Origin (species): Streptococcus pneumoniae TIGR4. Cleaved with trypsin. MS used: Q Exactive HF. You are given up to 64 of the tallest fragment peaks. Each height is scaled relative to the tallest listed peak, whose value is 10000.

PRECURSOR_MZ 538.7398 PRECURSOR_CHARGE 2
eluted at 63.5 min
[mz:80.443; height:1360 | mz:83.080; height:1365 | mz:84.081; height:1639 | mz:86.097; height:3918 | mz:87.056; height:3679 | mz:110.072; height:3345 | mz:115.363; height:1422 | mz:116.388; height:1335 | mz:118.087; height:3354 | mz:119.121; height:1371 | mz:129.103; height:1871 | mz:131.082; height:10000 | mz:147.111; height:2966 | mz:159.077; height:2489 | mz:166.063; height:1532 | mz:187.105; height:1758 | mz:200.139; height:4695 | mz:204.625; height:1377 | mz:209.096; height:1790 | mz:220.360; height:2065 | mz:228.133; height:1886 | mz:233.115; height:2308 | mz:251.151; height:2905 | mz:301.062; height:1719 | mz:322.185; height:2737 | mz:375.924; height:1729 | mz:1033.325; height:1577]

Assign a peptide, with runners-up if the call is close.
LHAFDMEDV
ID confidence: 0.95

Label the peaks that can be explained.
118.09 -> y1 | 233.12 -> y2 | 251.15 -> b2 | 322.19 -> b3 | 86.10 -> L/I immonium | 110.07 -> H immonium